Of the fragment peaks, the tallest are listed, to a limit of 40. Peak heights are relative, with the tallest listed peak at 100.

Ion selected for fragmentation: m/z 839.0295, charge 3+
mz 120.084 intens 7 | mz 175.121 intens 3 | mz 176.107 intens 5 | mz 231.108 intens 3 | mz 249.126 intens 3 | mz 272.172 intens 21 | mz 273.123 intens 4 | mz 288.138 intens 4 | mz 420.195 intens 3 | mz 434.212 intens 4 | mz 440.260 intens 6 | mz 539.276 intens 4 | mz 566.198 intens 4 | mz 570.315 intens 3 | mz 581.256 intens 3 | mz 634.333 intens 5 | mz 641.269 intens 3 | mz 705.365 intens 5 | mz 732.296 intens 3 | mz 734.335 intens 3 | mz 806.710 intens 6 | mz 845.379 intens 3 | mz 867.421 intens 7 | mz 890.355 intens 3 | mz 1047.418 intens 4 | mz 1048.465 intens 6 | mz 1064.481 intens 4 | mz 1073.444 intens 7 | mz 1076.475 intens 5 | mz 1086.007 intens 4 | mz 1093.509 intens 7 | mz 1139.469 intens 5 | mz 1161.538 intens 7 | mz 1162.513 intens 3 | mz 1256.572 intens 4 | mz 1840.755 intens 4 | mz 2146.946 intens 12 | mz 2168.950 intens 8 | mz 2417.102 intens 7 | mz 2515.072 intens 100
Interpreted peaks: 120.08 is immonium F | 175.12 is y1 | 231.11 is b2-H2O | 249.13 is b2 | 272.17 is y2 | 273.12 is internal TGN | 288.14 is b3-H2O | 420.20 is b4 | 434.21 is b7²⁺ | 440.26 is y4-H3PO4 | 634.33 is y6-H3PO4 | 867.42 is b7 | 1047.42 is y9 | 1048.47 is y17²⁺ | 1064.48 is y10-H3PO4 | 1076.48 is b9-NH3 | 1093.51 is b9 | 1161.54 is y11-H3PO4 | 1256.57 is b10 | 1840.76 is b16 | 2168.95 is y19-H3PO4 | 2515.07 is parent
Best match: FTGNYQRPEYPDEDAGHVS[Phospho]PR
Posterior probability: 99%
Elemental formula: C106H152N31O39P
Explained intensity: 72%
Cleavages seen: 9 of 20
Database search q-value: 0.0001
Measured neutral mass: 2514.067 Da

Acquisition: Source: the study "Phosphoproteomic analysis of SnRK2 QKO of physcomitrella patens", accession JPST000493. Sample details: organism: Physcomitrella patens. Protein digestion was performed with trypsin. Measured on TripleTOF 5600.